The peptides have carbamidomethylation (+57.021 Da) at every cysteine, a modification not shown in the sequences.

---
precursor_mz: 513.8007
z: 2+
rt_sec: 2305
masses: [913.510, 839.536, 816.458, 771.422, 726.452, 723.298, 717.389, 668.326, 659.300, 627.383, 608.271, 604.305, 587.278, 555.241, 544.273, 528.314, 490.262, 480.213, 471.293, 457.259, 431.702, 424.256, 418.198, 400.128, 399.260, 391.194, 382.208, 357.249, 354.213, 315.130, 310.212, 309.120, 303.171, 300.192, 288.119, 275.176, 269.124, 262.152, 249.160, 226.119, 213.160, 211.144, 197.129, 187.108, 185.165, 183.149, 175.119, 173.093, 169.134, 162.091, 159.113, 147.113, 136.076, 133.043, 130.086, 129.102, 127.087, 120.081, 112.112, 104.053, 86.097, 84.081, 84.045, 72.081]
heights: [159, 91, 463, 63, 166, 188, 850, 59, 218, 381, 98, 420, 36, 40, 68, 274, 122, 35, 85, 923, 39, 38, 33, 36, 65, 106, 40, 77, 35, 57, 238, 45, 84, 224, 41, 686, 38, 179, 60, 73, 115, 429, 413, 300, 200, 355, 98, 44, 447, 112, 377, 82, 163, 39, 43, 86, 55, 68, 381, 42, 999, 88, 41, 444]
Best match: LPVLNVESR
How sure: high, 99%
PTMs: none
Molecular formula: C45H79N13O14
Monoisotopic mass: 1025.5869 Da
Explained intensity: 57%
Bond coverage: 8 of 8
From protein: IMP dehydrogenase (guaB, Q55552)
Location: 127-135
Species: Synechocystis sp.
Precursor neutral mass: 1025.587 Da
Stretches of unproven order: none
Marked peaks:
72.081: Imm-V
84.045: Imm-E-H2O
86.097: Imm-L/I
169.134: internal-PV-CO
175.119: y1
183.149: a2
185.165: internal-VL-CO
197.129: internal-PV
211.144: b2
213.160: internal-VL
262.152: y2
310.212: b3
391.194: y3
424.256: internal-PVLN
457.259: y8 2+
490.262: y4
587.278: y5-NH3
604.305: y5
717.389: y6
816.458: y7
913.510: y8
Probably mixed in: SVIVVGPNLK, charge 2, m/z 513.32; its peaks: y1 147.113, b2 187.108, b3 300.192, b4 399.260, y4 471.293, y5 528.314, y6 627.383, y7 726.452, y8 839.536

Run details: Sample: Synechocystis sp. PCC 6803 substr. GT-I. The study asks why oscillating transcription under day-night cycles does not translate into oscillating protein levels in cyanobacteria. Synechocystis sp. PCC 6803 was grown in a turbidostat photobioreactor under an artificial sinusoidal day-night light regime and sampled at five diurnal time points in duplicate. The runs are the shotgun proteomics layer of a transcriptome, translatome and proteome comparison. Sample details: strain: PCC 6803 substrain GT-I; material: cells; medium: BG-11; setting: turbidostat photobioreactor, artificial day-night light regime, 7% CO2. The peptides come from proteins digested with trypsin. Mass spectrometer Q Exactive HF, fragmentation HCD.